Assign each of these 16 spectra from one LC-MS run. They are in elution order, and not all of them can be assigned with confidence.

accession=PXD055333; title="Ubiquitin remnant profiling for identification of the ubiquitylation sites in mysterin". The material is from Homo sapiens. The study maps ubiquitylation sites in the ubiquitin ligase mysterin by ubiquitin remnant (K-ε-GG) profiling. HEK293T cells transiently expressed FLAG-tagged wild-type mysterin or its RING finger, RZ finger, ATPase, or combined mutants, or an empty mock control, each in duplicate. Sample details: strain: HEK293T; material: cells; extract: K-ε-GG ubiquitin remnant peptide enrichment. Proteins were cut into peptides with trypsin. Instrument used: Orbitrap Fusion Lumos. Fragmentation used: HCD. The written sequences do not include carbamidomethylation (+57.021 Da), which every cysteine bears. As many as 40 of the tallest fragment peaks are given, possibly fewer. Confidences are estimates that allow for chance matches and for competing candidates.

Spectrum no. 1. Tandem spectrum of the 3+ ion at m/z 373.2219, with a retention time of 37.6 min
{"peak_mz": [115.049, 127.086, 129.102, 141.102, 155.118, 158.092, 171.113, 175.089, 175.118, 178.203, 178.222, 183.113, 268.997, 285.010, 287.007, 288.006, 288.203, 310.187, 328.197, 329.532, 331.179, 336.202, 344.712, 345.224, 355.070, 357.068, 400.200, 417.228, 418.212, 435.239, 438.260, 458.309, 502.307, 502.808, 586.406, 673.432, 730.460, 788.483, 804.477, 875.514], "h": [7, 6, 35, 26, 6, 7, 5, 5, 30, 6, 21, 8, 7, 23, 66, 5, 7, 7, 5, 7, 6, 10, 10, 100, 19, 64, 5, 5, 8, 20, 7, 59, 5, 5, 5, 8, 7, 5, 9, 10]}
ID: KAMSK[+114.0429]LGLR (0.85); alternatively K[+114.0429]AMSKLGLR (0.15)
Too few site-determining ions to place the modification firmly.
Explained intensity: 36%; Neutral mass: 1116.644 Da
Annotated peaks (best match):
y1-NH3 158.092
y1 175.118
b2-NH3 183.113
y2 288.203
y3-NH3 328.197
b3 331.179
y3 345.224
b4-H2O 400.200
b4 418.212
y4 458.309

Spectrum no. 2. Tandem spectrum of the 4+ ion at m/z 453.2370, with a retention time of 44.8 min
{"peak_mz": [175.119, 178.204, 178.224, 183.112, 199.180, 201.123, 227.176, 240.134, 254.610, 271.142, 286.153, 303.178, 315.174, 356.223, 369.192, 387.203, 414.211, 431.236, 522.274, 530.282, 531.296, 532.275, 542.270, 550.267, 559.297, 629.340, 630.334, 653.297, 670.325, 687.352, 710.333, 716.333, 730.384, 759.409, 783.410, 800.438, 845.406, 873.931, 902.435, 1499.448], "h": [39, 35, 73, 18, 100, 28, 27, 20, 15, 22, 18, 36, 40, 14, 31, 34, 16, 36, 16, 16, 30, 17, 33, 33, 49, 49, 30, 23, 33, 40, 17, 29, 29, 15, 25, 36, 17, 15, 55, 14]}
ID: EKFYEAK[+114.0429]LQQQQR (0.99)
Explained intensity: 37%; Neutral mass: 1808.919 Da
Annotated peaks:
y1 175.119
b2-H2O 240.134
y2-NH3 286.153
y2 303.178
b3-H2O 387.203
y3-NH3 414.211
y3 431.236
y4-NH3 542.270
b4-H2O 550.267
y4 559.297
y5-NH3 670.325
y5 687.352
y6-NH3 783.410
y6 800.438

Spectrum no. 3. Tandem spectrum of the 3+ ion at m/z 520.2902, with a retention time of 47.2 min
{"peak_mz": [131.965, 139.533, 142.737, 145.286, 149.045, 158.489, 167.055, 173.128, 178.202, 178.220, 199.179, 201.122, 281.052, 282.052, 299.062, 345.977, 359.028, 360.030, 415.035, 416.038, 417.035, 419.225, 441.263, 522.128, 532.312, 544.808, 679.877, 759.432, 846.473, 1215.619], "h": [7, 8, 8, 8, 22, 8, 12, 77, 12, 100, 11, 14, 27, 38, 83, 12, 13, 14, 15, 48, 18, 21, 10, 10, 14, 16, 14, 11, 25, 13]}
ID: SIGAAAK[+114.0429]SQVISNAK (0.90)
Explained intensity: 28%; Neutral mass: 1557.849 Da
Annotated peaks:
a2 173.128
b2 201.122
y4 419.225
y5 532.312
y9^2 544.808
y13^2 679.877
y7 759.432
y8 846.473

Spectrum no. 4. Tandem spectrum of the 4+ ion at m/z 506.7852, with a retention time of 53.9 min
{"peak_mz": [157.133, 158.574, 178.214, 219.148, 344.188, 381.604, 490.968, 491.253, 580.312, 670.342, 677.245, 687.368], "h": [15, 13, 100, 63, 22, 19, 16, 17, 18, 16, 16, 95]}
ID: FVQLKPGEK[+114.0429]PVPVDQTK (0.30); alternatively FVQLK[+114.0429]PGEKPVPVDQTK (0.25); alternatively something else (0.45)
Too few site-determining ions to place the modification firmly.
Neutral mass: 2023.112 Da
Annotated peaks (best match):
a2 219.148
y6^2 344.188
y4 491.253
y6-NH3 670.342
y6 687.368

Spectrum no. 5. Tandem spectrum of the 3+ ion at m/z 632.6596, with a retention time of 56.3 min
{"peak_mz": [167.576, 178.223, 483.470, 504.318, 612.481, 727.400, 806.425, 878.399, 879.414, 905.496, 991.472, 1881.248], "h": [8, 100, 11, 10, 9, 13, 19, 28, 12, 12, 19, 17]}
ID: SRYEQVDLVGK[+114.0429]MTQK (0.55); alternatively something else (0.45)
Neutral mass: 1894.957 Da
Annotated peaks:
y6 806.425
b7 878.399
y7 905.496
b8 991.472

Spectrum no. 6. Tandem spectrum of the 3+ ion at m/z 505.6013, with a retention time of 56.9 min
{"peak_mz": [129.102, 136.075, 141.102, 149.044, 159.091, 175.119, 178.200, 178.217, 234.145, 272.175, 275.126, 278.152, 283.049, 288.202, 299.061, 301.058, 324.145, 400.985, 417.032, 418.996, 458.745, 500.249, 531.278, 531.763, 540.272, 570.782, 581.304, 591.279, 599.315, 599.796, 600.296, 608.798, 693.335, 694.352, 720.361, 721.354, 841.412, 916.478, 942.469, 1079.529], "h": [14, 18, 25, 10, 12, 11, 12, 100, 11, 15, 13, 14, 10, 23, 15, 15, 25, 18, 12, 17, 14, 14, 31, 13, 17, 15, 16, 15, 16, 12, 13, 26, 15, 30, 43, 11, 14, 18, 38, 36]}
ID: EK[+114.0429]QVPVDVVEMK (0.90)
Explained intensity: 19%; Neutral mass: 1513.782 Da
Annotated peaks:
y1-H2O 129.102
y2 278.152
y8^2 458.745
b3 500.249
b4-H2O 581.304
b4 599.315
y6 720.361
y8 916.478

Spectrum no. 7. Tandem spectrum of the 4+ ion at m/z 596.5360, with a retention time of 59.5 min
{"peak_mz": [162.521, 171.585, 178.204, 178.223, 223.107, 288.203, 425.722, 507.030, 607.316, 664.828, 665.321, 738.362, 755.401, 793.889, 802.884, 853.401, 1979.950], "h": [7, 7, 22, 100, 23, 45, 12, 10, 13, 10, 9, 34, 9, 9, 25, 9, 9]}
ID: SYK[+114.0429]NATEFDFEKDKYDIR (0.90)
Explained intensity: 45%; Neutral mass: 2382.115 Da
Annotated peaks:
a2 223.107
y2 288.203
y9^2 607.316
y10^2 664.828
y11^2 738.362
y12^2 802.884
y13^2 853.401

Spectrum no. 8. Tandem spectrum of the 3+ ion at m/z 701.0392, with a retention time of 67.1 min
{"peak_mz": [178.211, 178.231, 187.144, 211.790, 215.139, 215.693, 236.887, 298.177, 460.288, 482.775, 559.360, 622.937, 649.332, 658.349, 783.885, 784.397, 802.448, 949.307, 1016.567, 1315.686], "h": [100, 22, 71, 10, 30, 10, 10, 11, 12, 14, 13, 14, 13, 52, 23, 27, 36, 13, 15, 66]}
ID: TITLEVEPSDTIENVK[+114.0429]AK (0.90)
Explained intensity: 57%; Neutral mass: 2100.096 Da
Annotated peaks:
a2 187.144
b2 215.139
b3-H2O 298.177
y3 460.288
y4 559.360
y11-H2O^2 649.332
y11^2 658.349
y6 802.448
y8 1016.567
y11 1315.686

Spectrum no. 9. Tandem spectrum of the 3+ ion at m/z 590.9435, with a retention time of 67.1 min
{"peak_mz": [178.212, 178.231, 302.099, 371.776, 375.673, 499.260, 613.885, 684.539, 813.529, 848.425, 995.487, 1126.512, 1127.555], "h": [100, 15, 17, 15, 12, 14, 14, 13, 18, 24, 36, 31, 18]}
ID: VDDAMLMFDK[+114.0429]TTNR (0.60); alternatively something else (0.40)
Neutral mass: 1769.809 Da
Annotated peaks:
internal DDA 302.099
y6 848.425
y7 995.487
y8 1126.512

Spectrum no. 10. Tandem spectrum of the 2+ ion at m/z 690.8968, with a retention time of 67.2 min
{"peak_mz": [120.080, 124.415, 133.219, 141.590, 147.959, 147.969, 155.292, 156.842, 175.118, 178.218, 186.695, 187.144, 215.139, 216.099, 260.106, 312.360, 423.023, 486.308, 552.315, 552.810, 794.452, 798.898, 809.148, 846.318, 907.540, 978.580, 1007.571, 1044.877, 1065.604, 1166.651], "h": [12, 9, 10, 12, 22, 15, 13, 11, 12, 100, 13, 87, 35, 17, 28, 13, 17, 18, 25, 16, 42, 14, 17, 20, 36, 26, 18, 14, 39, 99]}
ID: TITSALK[+114.0429]TYLR (0.99)
Explained intensity: 49%; Neutral mass: 1379.779 Da
Annotated peaks:
y1 175.118
a2 187.144
b2 215.139
y4 552.315
y5 794.452
y6 907.540
y7 978.580
y8 1065.604
y9 1166.651

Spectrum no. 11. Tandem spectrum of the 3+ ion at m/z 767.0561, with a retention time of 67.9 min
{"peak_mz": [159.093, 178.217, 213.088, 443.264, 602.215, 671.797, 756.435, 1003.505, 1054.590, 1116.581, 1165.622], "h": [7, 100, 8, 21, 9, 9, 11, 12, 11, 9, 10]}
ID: MGVSGPSGSDLWAGAAVAK[+114.0429]PQAK (0.60); alternatively something else (0.40)
Neutral mass: 2298.146 Da
Annotated peaks:
immonium W 159.093
y4 443.264
y6 756.435
y10 1054.590

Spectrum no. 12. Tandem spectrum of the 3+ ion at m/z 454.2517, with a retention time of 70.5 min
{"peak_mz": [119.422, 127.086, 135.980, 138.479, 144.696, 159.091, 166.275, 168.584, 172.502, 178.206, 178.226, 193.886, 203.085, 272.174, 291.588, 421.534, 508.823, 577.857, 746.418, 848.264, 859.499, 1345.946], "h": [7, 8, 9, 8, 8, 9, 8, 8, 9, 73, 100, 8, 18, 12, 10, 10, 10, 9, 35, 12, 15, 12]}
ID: AMLWLSEK[+114.0429]LR (0.90)
Explained intensity: 19%; Neutral mass: 1359.733 Da
Annotated peaks:
immonium W 159.091
b2 203.085
y5 746.418
y6 859.499

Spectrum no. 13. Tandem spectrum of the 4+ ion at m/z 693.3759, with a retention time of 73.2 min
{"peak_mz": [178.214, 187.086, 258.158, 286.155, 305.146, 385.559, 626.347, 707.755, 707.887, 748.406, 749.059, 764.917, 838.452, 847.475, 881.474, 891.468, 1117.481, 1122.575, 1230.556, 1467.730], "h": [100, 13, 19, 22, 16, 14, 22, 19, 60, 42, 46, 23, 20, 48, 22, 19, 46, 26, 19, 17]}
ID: VWIKPGAEQSFLYGNHVLK[+114.0429]SGLGR (0.60); alternatively something else (0.40)
Neutral mass: 2769.474 Da
Annotated peaks:
a2 258.158
b2 286.155
y11^2 626.347
y12^2 707.887
b8 881.474
y20^2 1122.575

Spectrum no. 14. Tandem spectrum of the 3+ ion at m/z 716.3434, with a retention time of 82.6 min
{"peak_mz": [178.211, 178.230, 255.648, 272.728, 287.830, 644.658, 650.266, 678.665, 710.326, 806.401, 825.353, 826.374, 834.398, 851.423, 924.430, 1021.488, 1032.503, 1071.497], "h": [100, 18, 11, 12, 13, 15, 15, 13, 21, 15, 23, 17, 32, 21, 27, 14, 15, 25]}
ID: RGEFCIAK[+114.0429]FVDGEWYR (0.90)
Explained intensity: 39%; Neutral mass: 2146.008 Da
Annotated peaks:
b5 650.266
y5 710.326
a7 806.401
y6 825.353
b7 834.398
y7 924.430
y8 1071.497

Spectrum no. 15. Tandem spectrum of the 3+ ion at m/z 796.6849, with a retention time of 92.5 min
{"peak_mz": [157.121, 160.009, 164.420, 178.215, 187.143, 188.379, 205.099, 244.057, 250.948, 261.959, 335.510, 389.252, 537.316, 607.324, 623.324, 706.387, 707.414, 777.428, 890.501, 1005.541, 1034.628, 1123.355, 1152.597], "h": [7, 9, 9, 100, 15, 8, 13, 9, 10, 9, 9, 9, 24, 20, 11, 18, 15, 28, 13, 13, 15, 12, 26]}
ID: TMCECYDYLFDIAVSMK[+114.0429]K (0.90)
Explained intensity: 38%; Neutral mass: 2387.033 Da
Annotated peaks:
a2 205.099
y2 389.252
y4 607.324
y5 706.387
y6 777.428
y7 890.501
y8 1005.541
b8 1123.355
y9 1152.597

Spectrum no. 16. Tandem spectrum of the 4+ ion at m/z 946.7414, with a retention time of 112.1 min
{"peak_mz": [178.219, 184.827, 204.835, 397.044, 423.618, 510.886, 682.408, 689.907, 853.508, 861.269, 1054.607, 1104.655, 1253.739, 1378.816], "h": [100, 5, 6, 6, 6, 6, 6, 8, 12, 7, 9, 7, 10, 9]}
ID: DDDFLGGAECSLGQIVSSQVLTLPLMLK[+114.0429]PGKPAGR (0.50); alternatively DDDFLGGAECSLGQIVSSQVLTLPLMLKPGK[+114.0429]PAGR (0.10); alternatively something else (0.40)
Too few site-determining ions to place the modification firmly.
Neutral mass: 3782.936 Da
Annotated peaks (best match):
y7 682.408
y12^2 689.907
y15^2 853.508
y12 1378.816